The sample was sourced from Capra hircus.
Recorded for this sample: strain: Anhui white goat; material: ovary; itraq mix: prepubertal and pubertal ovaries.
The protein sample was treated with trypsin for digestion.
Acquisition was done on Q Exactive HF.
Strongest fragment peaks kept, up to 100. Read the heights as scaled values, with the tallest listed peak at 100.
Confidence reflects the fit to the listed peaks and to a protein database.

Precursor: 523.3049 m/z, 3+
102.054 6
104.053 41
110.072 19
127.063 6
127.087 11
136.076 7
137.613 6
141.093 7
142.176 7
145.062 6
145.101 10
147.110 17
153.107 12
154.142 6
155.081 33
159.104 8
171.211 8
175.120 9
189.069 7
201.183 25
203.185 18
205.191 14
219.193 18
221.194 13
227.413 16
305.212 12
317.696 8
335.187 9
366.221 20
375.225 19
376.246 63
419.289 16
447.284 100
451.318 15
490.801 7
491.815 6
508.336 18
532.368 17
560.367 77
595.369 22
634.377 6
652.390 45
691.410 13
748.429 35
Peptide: (itraq8)-AAIMGAPGSGK(itraq8)
Match probability: 99%
Mods: an iTRAQ 8-plex tag on the N-terminus and an iTRAQ 8-plex tag on K11
Elemental formula: C54[13C]14H118N18[15N]2O19S
Error: -5.4 ppm
Bonds covered: 10 of 10
Assigned peaks: 451.318 [y(1)+ +K(itraq8)], 508.336 [y(2)+ +G], 595.369 [y(3)+ +S], 652.390 [y(4)+ +G], 375.225 [y(5)++ +P], 376.246 [b(1)+ +(itraq8)-A], 447.284 [b(2)+ +A], 560.367 [b(3)+ +I], 691.410 [b(4)+ +M], 748.429 [b(5)+ +G], 634.377 [y(4)-H2O+], 317.696 [y(4)-H2O++], 366.221 [y(5)-H2O++], 419.289 [a(2)+], 532.368 [a(3)+], 127.087 [int PG-CO], 155.081 [int PG], 189.069 [int MG], 104.053 [immonium M], 305.212 [cleaved tag]